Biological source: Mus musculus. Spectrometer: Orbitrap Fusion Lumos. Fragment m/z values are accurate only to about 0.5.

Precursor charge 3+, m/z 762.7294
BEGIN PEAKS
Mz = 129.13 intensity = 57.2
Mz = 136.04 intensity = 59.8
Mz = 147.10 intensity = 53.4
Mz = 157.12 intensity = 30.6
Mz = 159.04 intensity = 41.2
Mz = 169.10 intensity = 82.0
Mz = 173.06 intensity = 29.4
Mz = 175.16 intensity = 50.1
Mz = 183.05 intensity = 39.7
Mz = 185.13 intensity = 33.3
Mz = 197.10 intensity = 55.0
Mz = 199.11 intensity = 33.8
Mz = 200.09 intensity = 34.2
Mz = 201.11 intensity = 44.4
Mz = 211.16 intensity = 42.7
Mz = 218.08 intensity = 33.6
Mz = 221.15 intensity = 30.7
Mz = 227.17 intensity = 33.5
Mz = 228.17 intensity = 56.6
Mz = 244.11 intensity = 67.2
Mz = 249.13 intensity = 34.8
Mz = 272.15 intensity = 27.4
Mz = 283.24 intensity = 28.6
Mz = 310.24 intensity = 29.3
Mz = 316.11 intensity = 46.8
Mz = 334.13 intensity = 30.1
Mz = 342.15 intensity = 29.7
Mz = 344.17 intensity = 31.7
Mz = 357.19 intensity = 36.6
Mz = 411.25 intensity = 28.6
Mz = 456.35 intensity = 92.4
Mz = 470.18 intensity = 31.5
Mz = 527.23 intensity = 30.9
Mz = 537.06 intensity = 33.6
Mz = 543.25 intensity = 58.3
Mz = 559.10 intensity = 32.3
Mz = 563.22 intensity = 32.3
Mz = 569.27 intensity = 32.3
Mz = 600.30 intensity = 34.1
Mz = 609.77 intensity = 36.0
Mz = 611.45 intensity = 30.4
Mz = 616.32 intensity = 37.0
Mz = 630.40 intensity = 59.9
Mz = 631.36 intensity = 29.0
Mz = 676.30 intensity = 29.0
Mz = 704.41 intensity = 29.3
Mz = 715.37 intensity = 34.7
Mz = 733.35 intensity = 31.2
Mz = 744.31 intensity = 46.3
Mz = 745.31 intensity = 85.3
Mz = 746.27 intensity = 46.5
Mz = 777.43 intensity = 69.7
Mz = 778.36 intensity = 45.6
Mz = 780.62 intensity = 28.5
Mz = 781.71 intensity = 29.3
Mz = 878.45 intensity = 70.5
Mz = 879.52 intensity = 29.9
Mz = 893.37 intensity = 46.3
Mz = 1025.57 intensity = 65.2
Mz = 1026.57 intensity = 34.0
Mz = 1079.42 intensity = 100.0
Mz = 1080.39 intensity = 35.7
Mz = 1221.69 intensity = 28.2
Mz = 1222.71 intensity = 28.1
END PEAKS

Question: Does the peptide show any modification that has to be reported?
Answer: Yes, it carries oxidation on M3.

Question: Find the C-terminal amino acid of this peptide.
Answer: K, lysine.

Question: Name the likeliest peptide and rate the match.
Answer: VQM(ox)TSLGSTGSPVFTFSSPIVK 99%

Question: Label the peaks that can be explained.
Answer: 129.13 is y1-H2O, 147.10 is y1, 200.09 is a2, 228.17 is b2, 272.15 is y5^2+, 342.15 is y3-NH3, 357.19 is b3-H2O, 456.35 is y4, 543.25 is y5, 563.22 is b5, 611.45 is y11^2+, 630.40 is y6, 676.30 is b6, 715.37 is b7-H2O, 733.35 is b7, 777.43 is y7, 778.36 is y7 M+1, 878.45 is y8, 879.52 is y8 M+1, 1025.57 is y9, 1026.57 is y9 M+1, 1221.69 is y11

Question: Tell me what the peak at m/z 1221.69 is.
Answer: m/z 1221.69 is due to y11, that is, the last 11 residues (PVFTFSSPIVK), charge 1+.

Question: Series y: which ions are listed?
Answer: y1, y4, y5, y6, y7, y8, y9 and y11.